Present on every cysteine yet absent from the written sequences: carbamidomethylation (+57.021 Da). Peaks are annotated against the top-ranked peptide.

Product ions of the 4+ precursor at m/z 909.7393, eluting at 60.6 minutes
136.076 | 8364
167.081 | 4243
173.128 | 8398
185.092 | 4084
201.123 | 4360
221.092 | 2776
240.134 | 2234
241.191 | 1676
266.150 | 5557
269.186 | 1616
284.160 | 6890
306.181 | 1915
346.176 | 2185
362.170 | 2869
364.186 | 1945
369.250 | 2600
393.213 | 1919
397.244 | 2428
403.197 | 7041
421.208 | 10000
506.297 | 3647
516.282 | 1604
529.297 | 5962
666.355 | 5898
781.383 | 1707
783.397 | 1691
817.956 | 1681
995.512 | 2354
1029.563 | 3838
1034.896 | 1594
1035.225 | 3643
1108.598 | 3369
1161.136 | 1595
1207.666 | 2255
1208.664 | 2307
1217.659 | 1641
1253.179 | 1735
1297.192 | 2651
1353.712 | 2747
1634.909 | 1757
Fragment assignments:
| m/z | ion |
|---|---|
| 529.297 | y5 |
| 666.355 | y6 +H |
| 781.383 | y7 +D |
| 995.512 | y9 +TL |
| 1108.598 | y10 +L |
| 1207.666 | y11 +V |
| 1634.909 | y15 |
| 817.956 | y15^2 |
| 1029.563 | y18^2 +YFL |
| 1217.659 | y21^2 +NYV |
| 1253.179 | y22^2 +A |
| 1353.712 | y24^2 +NS |
| 1034.896 | y28^3 |
| 201.123 | b2 +SI |
| 364.186 | b3 +Y |
| 421.208 | b4 +G |
| 346.176 | b3-H2O |
| 403.197 | b4-H2O |
| 516.282 | b5-H2O |
| 173.128 | a2 |
| 393.213 | a4 |
| 167.081 | internal-PS-H2O |
| 185.092 | internal-PS |
| 221.092 | internal-YG |
| 266.150 | internal-PSV-H2O |
| 284.160 | internal-PSV |
| 397.244 | internal-IPSV |
| 136.076 | Imm-Y |
| 1035.225 | y28^3 M+1 |
| 1208.664 | y11 M+1 |
Putative peptide: SIYGIPSVINSANYVYFLGLEKVLTLDHPDAVK
Conf.: 90%
Next best: none found
Mods: none | Precursor error: -0.2 ppm | Explained intensity: 84% | Source protein: Geranylgeranyl pyrophosphate synthase (GGPS1, O95749) | Position in protein: 81-113 | Organism: Homo sapiens

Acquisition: Organism(s): Homo sapiens. Fragmentation was done with HCD.